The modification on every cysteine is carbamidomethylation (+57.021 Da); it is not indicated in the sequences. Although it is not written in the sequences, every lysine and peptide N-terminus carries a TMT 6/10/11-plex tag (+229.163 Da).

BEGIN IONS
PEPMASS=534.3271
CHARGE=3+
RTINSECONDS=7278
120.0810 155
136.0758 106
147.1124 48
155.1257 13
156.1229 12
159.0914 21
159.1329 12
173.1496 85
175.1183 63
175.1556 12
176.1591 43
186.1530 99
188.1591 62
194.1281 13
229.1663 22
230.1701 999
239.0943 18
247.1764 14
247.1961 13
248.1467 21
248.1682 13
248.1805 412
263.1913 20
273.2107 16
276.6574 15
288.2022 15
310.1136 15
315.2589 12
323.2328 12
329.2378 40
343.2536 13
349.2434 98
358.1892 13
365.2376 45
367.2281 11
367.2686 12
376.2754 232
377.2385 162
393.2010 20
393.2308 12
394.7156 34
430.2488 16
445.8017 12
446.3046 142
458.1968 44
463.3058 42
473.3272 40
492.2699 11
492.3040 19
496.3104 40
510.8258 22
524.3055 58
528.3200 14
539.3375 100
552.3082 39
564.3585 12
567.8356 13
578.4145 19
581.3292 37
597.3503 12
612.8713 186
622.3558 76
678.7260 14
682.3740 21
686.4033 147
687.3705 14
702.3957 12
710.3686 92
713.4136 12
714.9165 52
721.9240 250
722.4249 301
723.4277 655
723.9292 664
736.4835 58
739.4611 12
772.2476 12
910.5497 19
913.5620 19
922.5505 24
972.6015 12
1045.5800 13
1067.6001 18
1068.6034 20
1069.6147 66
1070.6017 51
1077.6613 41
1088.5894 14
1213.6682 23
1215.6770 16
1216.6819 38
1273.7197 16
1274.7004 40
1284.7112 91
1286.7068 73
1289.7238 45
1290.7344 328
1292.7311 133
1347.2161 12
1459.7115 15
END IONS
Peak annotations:
m/z 376.2754: y1
m/z 367.2686: y2^2
m/z 446.3046: y4^2
m/z 510.8258: y5^2
m/z 1077.6613: y6
m/z 539.3375: y6^2
m/z 612.8713: y7^2
m/z 377.2385: b1
m/z 524.3055: b2
m/z 581.3292: b3
m/z 710.3686: b4
m/z 349.2434: a1
m/z 496.3104: a2
m/z 682.3740: a4
m/z 528.3200: parent-H2O^3
m/z 120.0810: Imm-F
m/z 230.1701: cleaved tag
Best match: FFGEGTKK 0.99
Calculated monoisotopic mass: 1599.9593 Da
Precursor mass error: +0.1 ppm
Order taken from the database: G5-T6

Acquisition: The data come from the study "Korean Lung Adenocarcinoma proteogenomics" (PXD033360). Sample source (organism): Homo sapiens. Sample details: material: lung tissue; clinical group: never-smoker lung adenocarcinoma without EGFR or ALK alteration; extract: tryptic peptides, high-pH reversed-phase fraction, global proteome; fraction: 24. The proteins were cleaved with trypsin. The measurements used Q Exactive as the mass spectrometer and HCD for fragmentation.